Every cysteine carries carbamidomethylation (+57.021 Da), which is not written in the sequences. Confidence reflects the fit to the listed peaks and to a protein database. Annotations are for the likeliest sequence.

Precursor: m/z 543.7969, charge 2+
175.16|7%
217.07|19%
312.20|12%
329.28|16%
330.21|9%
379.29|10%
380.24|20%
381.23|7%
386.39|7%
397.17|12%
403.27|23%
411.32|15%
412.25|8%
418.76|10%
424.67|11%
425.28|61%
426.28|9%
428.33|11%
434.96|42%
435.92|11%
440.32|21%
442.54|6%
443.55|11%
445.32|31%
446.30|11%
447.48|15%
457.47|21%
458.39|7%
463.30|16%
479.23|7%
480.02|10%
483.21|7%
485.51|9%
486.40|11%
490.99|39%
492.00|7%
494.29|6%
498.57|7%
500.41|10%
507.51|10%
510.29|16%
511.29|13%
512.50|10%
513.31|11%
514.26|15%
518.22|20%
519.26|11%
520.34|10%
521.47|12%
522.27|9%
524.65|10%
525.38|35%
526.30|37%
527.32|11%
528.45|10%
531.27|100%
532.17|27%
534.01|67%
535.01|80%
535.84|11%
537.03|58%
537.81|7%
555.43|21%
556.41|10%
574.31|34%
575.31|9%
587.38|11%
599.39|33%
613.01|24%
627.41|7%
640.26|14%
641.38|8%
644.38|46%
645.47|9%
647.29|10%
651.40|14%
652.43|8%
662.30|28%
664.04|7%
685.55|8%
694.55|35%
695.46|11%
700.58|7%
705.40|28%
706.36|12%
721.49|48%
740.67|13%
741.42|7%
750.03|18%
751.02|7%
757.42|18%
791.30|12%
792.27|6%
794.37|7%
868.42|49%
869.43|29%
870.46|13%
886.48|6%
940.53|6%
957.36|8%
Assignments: [(531.27, "y4+"), (535.01, "prec-H2O++"), (425.28, "b4-H2O+"), (644.38, "y5+"), (532.17, "y4+ isotope"), (403.27, "y3+"), (757.42, "y6+"), (312.20, "b3-H2O+"), (426.28, "b4-H2O+ isotope"), (645.47, "y5+ isotope"), (957.36, "y8+"), (794.37, "b7-H2O+"), (627.41, "y5-NH3+"), (479.23, "y8++"), (886.48, "y7+")]
Sequence: EAELLQQQK - 99%
Modifications: none; Formula: C46H79N13O17; Monoisotopic mass: 1085.5717 Da; Bond coverage: 6 of 8; Species: Homo sapiens; Precursor neutral mass: 1085.579 Da; Residues whose order the peaks leave open: Q7-K9

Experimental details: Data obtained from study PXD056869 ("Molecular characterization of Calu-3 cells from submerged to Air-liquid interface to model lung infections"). Derived from Homo sapiens. Calu-3 lung epithelial cells were grown submerged (non-polarized) or at air-liquid interface (polarized) and profiled by label-free proteomics. The study asks which pathways differ between the two culture conditions and how polarization affects SARS-CoV-2 susceptibility. Sample details: strain: Calu-3; material: lung epithelial cells. Proteins were cut into peptides with trypsin. Acquired on LTQ Orbitrap Velos with CID. Fragment tolerance: 0.5 m/z.